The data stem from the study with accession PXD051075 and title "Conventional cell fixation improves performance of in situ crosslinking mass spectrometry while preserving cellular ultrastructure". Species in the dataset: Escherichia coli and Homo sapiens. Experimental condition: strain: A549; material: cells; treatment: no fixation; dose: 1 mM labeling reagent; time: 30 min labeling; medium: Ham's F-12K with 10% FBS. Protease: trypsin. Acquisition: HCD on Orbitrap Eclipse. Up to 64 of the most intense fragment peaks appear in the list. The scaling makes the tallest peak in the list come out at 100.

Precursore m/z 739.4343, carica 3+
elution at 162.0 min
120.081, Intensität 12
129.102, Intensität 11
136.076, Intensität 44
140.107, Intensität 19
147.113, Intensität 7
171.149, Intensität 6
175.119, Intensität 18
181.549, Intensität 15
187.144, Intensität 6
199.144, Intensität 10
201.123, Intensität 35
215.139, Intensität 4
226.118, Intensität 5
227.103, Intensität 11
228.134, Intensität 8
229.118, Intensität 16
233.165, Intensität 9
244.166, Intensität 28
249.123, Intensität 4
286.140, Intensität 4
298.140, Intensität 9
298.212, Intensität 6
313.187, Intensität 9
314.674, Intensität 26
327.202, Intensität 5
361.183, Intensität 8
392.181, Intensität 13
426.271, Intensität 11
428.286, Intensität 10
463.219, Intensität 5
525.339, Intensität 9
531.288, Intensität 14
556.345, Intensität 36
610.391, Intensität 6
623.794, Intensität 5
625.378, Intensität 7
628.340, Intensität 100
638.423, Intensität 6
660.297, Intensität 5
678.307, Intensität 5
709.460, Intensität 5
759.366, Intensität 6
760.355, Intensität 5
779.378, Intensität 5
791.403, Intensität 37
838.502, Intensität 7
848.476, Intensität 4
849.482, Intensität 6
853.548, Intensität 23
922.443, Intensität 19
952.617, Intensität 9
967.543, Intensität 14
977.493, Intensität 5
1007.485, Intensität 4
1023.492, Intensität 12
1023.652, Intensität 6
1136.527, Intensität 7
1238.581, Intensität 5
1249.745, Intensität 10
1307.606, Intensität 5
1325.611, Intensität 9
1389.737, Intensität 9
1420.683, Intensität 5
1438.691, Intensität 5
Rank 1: VVVQVLAEEPEAVLK(prop)GAK(prop)PK (confidence 0.90)
Modifications: propionylation on K15 and propionylation on K18
Chemical formula: C102H174N24O30
Theoretical neutral mass: 2215.2828 Da
Precursor mass error: -0.8 ppm
Backbone bonds with an ion: 15 of 19
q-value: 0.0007
Protein match: Fatty acid synthase (FASN, P49327)
Position in protein: 1852-1871
Fragment ions: 556.345 (y5+) | 244.166 (y2+) | 853.548 (y7+) | 967.543 (b9+) | 129.102 (y1-H2O+) | 426.271 (b4+) | 1249.745 (y11+) | 428.286 (y3+) | 199.144 (b2+) | 313.187 (internal-K(prop)GA) | 952.617 (y8+) | 298.140 (internal-PEA) | 525.339 (b5+) | 625.378 (y11++) | 838.502 (b8+) | 147.113 (y1+) | 298.212 (b3+) | 638.423 (b6+) | 1023.652 (y9+) | 171.149 (a2+) | 327.202 (internal-VVQ) | 709.460 (b7+)